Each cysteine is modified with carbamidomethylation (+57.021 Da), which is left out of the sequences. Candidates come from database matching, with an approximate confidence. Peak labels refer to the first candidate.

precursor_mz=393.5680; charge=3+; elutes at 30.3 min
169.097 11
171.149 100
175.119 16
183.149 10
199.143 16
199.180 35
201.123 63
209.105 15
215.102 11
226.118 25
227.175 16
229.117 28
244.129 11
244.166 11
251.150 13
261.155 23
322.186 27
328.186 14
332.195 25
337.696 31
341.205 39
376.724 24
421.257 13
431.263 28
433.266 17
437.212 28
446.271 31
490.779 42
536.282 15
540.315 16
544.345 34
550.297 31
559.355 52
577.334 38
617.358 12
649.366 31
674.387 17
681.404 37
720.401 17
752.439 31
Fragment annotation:
- y2 +NK, 261.16
- y3 +A, 332.20
- y4 +V, 431.26
- y5 +L, 544.35
- y6 +H, 681.40
- y6^2+, 341.21
- y7 +A, 752.44
- y7^2+, 376.72
- y8^2+ +L, 433.27
- y9^2+ +D, 490.78
- y10^2+ +V, 540.32
- b2 +VV, 199.14
- y2-NH3, 244.13
- a2, 171.15
- int DL-CO, 201.12
- int AH, 209.11
- int VD, 215.10
- int DL, 229.12
- int HL, 251.15
- int LAH, 322.19
- int VDL, 328.19
- int AHLV, 421.26
- int DLAH, 437.21
Proposed peptides:
1. VVDLAHLVANK (99%)
Molecular formula: C53H91N15O15
Error: +0.2 ppm
Matched intensity: 62%
Cleavages seen: 9 of 10
Order not shown by the fragments: N10-K11

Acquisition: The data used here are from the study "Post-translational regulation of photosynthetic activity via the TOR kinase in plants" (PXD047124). The sample was obtained from Nicotiana benthamiana. Experimental condition: material: leaf; treatment: biotin labelling; time: 30 min; extract: streptavidin enrichment of biotinylated proteins. Protein digestion was performed with trypsin. Recorded with HCD fragmentation (instrument: Q Exactive).